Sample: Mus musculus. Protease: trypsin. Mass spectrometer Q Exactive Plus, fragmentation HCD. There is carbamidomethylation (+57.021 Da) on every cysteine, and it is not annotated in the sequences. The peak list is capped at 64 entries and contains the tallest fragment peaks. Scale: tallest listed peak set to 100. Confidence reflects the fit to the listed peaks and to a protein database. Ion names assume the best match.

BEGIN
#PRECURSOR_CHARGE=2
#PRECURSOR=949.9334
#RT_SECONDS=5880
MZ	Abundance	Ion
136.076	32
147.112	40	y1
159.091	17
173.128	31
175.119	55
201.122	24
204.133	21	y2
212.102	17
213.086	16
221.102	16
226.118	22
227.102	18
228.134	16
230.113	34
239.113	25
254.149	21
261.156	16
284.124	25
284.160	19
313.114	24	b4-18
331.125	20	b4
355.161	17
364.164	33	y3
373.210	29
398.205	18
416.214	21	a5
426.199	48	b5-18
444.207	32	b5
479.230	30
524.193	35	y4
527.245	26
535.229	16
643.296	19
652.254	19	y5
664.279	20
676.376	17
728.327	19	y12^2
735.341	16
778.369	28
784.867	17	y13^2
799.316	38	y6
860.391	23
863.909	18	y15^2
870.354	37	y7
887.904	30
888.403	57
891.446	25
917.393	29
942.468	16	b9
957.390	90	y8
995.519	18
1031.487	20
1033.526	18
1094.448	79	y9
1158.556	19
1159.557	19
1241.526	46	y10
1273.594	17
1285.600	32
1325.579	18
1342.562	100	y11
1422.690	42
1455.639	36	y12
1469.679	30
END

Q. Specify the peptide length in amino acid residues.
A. A total of 17 residues.

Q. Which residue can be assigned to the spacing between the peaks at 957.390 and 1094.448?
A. They sit 137.058 apart, and that matches histidine (H) (residue mass 137.059).

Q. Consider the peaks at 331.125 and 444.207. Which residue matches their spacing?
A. Spacing 113.082 -> leucine or isoleucine (L/I), residue mass 113.084.

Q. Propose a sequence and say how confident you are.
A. GN[Deamidated]GTLITFHSAFQCCGK
Probability: 0.98
Other contenders: nothing close

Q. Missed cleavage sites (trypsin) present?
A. It has none.

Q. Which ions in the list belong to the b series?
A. b4, b5 and b9.

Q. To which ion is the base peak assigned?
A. The peak at m/z 1342.562 is the ion y11, which here means the last 11 residues (TFHSAFQCCGK), charge 1+.